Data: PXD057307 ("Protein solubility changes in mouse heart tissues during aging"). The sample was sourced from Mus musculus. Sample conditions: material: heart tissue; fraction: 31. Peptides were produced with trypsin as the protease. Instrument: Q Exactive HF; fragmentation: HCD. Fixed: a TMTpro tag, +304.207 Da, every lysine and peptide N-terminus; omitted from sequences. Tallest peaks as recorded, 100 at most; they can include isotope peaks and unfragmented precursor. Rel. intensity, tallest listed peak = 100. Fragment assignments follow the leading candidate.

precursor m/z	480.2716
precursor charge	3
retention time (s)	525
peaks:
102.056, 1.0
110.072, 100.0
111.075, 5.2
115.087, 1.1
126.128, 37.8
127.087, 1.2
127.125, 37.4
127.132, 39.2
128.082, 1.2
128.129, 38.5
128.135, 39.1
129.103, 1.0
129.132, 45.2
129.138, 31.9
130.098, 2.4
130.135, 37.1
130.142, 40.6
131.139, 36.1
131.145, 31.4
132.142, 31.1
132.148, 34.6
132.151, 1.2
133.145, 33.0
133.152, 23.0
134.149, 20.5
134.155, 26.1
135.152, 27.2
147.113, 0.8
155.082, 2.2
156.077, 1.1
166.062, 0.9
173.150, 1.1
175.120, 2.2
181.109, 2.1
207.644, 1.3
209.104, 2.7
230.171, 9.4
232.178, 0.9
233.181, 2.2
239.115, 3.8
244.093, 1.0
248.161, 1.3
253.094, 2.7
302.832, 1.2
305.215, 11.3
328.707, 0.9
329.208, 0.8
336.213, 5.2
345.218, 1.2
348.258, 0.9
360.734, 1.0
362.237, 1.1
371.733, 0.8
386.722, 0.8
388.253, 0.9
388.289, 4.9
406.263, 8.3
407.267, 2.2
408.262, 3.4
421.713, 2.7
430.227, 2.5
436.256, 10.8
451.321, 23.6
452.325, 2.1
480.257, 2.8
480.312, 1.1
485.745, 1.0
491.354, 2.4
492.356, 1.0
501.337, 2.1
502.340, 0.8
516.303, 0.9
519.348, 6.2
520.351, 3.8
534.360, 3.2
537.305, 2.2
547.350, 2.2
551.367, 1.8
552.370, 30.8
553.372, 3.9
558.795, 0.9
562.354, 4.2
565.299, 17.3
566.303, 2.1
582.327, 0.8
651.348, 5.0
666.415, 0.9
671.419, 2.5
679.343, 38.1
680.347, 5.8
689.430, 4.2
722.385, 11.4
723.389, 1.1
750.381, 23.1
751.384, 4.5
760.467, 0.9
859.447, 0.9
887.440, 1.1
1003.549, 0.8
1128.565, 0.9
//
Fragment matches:
451.321	y(1)+ +K
552.370	y(2)+ +T
689.430	y(3)+ +H
345.218	y(3)++
760.467	y(4)+ +A
1003.549	y(6)+ +EN
436.256	b(1)+ +M
565.299	b(2)+ +E
679.343	b(3)+ +N
750.381	b(4)+ +A
887.440	b(5)+ +H
534.360	y(2)-H2O+
671.419	y(3)-H2O+
336.213	y(3)-H2O++
371.733	y(4)-H2O++
485.745	b(6)-H2O++
408.262	a(1)+
537.305	a(2)+
651.348	a(3)+
722.385	a(4)+
859.447	a(5)+
181.109	int(AH-CO)
209.104	int(AH)
239.115	int(HT)
244.093	int(EN)
102.056	imm E
110.072	imm H
305.215	intact tag
126.128	tag reporter
127.125	tag reporter
127.132	tag reporter
128.129	tag reporter
128.135	tag reporter
129.132	tag reporter
129.138	tag reporter
130.135	tag reporter
130.142	tag reporter
131.139	tag reporter
131.145	tag reporter
132.142	tag reporter
132.148	tag reporter
132.151	tag reporter
133.145	tag reporter
133.152	tag reporter
134.149	tag reporter
134.155	tag reporter
135.152	tag reporter
111.075	imm H iso1
452.325	y(1)+ iso1
553.372	y(2)+ iso1
566.303	b(2)+ iso1
680.347	b(3)+ iso1
723.389	a(4)+ iso1
751.384	b(4)+ iso1
Putative IDs:
1) MENAHTK | very high
Modifications: only the fixed ones
Calculated mass: 1437.7895 Da
Error: +2.4 ppm
Explained intensity: 91%
Backbone bonds with an ion: 6 of 6
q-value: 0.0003
Order taken from the database: none